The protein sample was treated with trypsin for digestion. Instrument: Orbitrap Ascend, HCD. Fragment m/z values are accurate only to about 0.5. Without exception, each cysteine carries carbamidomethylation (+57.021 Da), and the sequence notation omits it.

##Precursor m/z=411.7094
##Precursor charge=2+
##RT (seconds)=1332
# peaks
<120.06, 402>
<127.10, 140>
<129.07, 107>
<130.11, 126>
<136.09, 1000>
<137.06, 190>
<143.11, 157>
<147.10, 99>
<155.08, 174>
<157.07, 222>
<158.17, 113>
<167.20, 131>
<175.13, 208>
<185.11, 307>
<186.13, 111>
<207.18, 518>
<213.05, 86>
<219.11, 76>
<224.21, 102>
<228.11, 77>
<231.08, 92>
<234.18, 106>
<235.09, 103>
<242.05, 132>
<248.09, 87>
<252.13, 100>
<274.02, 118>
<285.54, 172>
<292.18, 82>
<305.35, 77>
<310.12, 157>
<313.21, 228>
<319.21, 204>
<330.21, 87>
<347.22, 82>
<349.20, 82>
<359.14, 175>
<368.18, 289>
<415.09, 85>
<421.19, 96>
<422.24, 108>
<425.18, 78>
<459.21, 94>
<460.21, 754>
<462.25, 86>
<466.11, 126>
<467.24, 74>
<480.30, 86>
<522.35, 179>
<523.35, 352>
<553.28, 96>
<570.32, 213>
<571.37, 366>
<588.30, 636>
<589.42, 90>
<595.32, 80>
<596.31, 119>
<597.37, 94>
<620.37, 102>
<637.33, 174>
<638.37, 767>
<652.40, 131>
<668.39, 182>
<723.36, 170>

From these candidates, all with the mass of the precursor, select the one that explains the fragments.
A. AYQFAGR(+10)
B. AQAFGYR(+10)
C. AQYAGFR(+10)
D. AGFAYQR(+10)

A, peptide AYQFAGR(+10). b and y ions matched in the spectrum: 8 for A, 2 for B, 4 for C and 6 for D.

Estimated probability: 99%
Matched peaks:
mz,ion
185.11,y1
242.05,y2
313.21,y3
460.21,y4
588.30,y5
235.09,b2
638.37,b6
207.18,a2
120.06,imm(F)
136.09,imm(Y)
589.42,y5 M+1